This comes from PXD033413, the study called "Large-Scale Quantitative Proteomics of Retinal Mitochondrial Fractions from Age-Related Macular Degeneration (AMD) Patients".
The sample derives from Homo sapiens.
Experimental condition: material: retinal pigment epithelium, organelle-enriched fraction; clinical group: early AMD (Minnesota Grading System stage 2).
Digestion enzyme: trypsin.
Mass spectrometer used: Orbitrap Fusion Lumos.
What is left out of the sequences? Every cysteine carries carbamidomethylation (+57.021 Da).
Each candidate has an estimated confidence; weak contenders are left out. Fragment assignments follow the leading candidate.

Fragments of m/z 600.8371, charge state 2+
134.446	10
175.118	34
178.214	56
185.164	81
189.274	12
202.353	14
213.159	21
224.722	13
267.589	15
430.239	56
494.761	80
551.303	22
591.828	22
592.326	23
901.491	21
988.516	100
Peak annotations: 175.118 -> y_1, 185.164 -> a_2, 213.159 -> b_2, 430.239 -> y_4, 494.761 -> y_10++, 551.303 -> y_11++, 591.828 -> precursor-H2O++, 592.326 -> precursor-NH3++, 901.491 -> y_9, 988.516 -> y_10
Potential peptides:
1) VLSGASQKPASR (90%)
Modified residues: none; Elemental formula: C50H89N17O17; Calculated monoisotopic mass: 1199.6622 Da; Intensity explained: 79%; Bond coverage: 5 of 11; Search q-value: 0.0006; From protein: Pyruvate dehydrogenase E1 component subunit alpha, somatic form, mitochondrial (PDHA1, P08559); Position in protein: 11-22; Species: Homo sapiens; Measured neutral mass: 1199.660 Da; Order taken from the database: G4-K8, P9-S11